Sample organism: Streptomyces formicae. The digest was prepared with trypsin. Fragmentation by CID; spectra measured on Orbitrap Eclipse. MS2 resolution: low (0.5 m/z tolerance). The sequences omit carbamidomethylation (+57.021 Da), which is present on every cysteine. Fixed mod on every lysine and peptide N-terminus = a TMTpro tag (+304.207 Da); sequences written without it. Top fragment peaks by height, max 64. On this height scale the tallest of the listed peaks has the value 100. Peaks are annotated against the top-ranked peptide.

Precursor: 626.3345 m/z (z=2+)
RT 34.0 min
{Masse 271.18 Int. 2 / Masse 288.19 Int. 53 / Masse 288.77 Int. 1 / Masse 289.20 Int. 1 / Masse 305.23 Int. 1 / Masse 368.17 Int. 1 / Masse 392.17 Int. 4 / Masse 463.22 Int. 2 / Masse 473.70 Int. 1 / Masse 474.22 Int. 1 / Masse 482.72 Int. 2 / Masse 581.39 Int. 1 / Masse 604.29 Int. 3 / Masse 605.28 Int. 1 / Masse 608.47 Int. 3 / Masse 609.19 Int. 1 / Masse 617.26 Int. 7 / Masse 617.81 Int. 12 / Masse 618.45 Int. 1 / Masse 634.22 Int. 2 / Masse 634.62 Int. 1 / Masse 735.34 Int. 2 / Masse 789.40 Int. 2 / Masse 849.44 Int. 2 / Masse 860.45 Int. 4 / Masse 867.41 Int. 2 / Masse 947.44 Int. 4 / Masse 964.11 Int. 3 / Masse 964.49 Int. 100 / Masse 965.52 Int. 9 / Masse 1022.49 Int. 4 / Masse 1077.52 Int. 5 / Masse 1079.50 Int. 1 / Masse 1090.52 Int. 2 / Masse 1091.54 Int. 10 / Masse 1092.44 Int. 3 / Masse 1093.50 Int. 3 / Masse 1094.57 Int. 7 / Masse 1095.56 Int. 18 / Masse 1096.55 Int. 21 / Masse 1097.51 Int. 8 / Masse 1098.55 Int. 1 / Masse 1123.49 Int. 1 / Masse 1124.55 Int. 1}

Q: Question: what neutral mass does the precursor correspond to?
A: Subtract 1.00728 from the m/z and multiply the result by 2: 1250.654 Da.

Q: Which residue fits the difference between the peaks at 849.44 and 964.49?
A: Spacing 115.05 -> aspartate (D), residue mass 115.03.

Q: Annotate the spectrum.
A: {"y2": 288.19, "y8": 860.45, "b1": 392.17, "b2": 463.22, "b5": 735.34, "b6": 849.44, "b7": 964.49, "b8": 1077.52, "y2-NH3": 271.18, "b7-NH3": 947.44, "b7 M+1": 965.52}

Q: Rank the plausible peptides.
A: SAGNTNDLR
Conf.: 0.99

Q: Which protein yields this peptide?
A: Cytochrome (KY5_6931, A0A291QJP6), residues 237 to 245.

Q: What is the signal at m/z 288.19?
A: m/z 288.19, ion y2, the last 2 residues (LR), charge 1+.